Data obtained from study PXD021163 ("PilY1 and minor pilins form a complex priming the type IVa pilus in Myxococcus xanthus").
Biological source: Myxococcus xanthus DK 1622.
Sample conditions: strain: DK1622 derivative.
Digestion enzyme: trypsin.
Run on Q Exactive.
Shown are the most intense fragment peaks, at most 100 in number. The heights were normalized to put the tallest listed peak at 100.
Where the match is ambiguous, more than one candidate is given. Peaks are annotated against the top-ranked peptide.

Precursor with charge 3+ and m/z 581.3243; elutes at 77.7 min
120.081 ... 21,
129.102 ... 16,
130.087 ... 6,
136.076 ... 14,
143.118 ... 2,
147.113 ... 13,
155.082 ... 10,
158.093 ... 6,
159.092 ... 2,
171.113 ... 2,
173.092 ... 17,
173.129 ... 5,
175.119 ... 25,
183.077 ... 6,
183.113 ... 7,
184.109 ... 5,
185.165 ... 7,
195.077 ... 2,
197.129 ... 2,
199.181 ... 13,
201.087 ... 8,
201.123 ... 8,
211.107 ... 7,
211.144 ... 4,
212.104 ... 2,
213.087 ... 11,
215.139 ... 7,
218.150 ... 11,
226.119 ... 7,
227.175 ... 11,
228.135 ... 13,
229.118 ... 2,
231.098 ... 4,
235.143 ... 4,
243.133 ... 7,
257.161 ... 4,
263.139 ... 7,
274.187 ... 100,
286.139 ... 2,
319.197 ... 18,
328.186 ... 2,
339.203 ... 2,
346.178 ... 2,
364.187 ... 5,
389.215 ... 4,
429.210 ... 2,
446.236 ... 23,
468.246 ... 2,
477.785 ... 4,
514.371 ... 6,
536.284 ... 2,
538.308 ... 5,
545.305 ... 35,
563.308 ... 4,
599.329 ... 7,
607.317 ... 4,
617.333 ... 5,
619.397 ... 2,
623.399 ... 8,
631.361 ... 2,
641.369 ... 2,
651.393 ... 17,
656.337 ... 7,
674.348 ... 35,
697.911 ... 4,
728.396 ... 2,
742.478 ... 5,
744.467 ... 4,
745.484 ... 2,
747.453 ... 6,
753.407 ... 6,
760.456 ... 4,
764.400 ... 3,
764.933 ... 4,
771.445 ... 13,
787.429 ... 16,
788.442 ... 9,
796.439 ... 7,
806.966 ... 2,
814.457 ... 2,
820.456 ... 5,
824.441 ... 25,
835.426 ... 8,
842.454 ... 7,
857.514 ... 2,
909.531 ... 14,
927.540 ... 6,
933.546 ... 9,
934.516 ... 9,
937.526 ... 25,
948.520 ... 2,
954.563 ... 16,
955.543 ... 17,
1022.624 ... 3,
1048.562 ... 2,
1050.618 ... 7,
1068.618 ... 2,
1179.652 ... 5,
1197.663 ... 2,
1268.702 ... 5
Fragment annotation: 120.081 [imm F], 155.082 [int PG], 158.093 [y1-NH3], 173.092 [a2], 175.119 [y1], 183.077 [b2-H2O], 199.181 [int LL-CO], 201.087 [b2], 201.123 [int EV-CO], 211.107 [int EV-H2O], 215.139 [int LE-CO], 226.119 [int PGA], 227.175 [int LL], 229.118 [int EV], 243.133 [int LE], 257.161 [y2-NH3], 274.187 [y2], 286.139 [int EVG], 339.203 [int PGAL], 389.215 [y3], 429.210 [y4-NH3], 446.236 [y4], 545.305 [y5], 599.329 [b11++], 617.333 [b5], 641.369 [y12++], 656.337 [y6-H2O], 674.348 [y6], 697.911 [y13++], 753.407 [b7-H2O], 771.445 [y14++], 787.429 [y7], 806.966 [y15++], 814.457 [a8], 824.441 [b8-H2O], 842.454 [b8], 927.540 [a9], 937.526 [b9-H2O], 955.543 [b9], 1050.618 [b10-H2O], 1068.618 [b10], 1179.652 [b11-H2O], 1197.663 [b11]
Leading candidate: EAFLRPGALLEVGDVR [confident]
Modifications: none
Elemental formula: C78H128N22O23
Precursor error: -0.7 ppm
Intensity explained: 60%
Bond coverage: 13 of 15
Protein: Sigma-54 dependent transcriptional regulator, Fis family (MXAN_1345, Q1DCM1)
Position in protein: 101-116
Measured neutral mass: 1740.951 Da
Stretches of unproven order: P6-A8
Probable second peptide in the scan: RGGPGLLHPDLDLILR (3+), giving 514.371 [y4], 538.308 [b6], 651.393 [b7], 742.478 [y6], 857.514 [y7], 954.563 [y8]